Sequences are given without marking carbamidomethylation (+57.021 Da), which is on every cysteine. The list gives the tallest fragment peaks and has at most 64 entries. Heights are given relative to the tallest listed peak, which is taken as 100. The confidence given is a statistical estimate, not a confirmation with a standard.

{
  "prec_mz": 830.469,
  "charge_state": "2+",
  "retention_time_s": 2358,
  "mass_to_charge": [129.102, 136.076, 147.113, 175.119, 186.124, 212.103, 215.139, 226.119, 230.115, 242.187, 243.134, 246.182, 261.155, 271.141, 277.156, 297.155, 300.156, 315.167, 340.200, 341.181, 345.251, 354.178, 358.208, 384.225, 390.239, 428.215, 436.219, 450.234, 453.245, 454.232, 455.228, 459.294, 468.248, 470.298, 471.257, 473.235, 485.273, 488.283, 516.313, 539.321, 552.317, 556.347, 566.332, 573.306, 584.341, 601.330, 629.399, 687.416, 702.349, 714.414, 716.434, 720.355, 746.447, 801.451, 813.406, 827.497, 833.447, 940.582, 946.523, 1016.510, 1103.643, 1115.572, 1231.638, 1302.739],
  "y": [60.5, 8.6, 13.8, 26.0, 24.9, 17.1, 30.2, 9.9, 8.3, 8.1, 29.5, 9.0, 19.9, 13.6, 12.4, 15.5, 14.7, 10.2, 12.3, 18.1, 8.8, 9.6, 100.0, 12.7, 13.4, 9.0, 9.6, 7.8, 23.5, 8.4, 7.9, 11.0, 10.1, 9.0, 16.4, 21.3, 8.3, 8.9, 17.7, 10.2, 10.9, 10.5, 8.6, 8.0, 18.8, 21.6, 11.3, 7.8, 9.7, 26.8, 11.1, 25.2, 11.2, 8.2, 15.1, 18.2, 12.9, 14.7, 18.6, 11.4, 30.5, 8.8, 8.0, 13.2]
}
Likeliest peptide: LEEGKYLILKDPNK
Chance of being right: 99%
Competing matches: nothing close
Share of listed intensity explained: 61%; Source protein: Eukaryotic translation initiation factor 3 subunit D (EIF3D, O15371); Taxon: Homo sapiens
Labelled peaks:
ion	m/z
y1	147.113
y2	261.155
y3	358.208
y4	473.235
y5	601.330
y6	714.414
y7	827.497
y8	940.582
y9	1103.643
b2	243.134
b6	720.355
b7	833.447
b8	946.523
b11	1302.739
y1-18	129.102
y3-18	340.200
y3-17	341.181
y4-18	455.228
b6-18	702.349
a2	215.139
int. GK	186.124
int. PN	212.103
int. LK	242.187
int. YL	277.156
int. EGK-18	297.155
int. EGK	315.167
int. YLI	390.239
int. ILKD	470.298
imm(Y)	136.076

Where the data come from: The sample derives from Homo sapiens. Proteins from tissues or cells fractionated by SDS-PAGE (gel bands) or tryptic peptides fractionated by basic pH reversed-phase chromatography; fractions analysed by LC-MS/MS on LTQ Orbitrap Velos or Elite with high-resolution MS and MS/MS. Sample details: clinical group: histologically normal; time: fetal; material: ovary; extract: basic reversed-phase peptide fractionation; method: basic reversed-phase fractionation, LTQ Orbitrap Elite; fraction: 12. For digestion, trypsin was used. Acquired with HCD fragmentation.